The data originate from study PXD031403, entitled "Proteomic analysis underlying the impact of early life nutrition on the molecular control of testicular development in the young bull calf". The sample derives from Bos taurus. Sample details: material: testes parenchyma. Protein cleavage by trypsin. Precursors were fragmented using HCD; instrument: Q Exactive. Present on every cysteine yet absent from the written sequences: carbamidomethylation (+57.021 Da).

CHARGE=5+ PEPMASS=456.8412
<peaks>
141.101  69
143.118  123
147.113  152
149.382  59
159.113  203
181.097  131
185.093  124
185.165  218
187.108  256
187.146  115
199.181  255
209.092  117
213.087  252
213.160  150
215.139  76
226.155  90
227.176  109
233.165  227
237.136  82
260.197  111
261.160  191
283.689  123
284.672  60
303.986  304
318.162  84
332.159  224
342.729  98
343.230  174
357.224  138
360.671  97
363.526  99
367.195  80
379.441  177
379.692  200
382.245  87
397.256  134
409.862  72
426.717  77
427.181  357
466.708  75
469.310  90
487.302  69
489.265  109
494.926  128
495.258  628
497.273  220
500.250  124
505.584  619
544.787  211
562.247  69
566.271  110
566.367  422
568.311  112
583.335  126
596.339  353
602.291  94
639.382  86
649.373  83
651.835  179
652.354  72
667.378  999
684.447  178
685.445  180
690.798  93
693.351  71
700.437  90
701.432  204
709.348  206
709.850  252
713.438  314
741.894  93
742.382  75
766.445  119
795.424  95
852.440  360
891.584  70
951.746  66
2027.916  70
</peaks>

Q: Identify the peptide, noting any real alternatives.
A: {"GPKVDVAVPDVDVHGPDWHLK": "99%"}

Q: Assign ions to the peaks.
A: 147.11 = y1, 260.20 = y2, 397.26 = y3, 583.34 = y4, 795.42 = y6, 852.44 = y7, 426.72 = y7++, 495.26 = y8++, 544.79 = y9++, 363.53 = y9+++, 651.84 = y11++, 709.35 = y12++, 505.58 = y13+++, 382.25 = b4, 497.27 = b5, 596.34 = b6, 667.38 = b7, 766.45 = b8, 649.37 = b7-H2O, 639.38 = a7, 427.18 = int. PDVD, 709.85 = y12++ M+1

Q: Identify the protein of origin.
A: AHNAK nucleoprotein (AHNAK, A0A3Q1NE82), residues 2541 to 2561.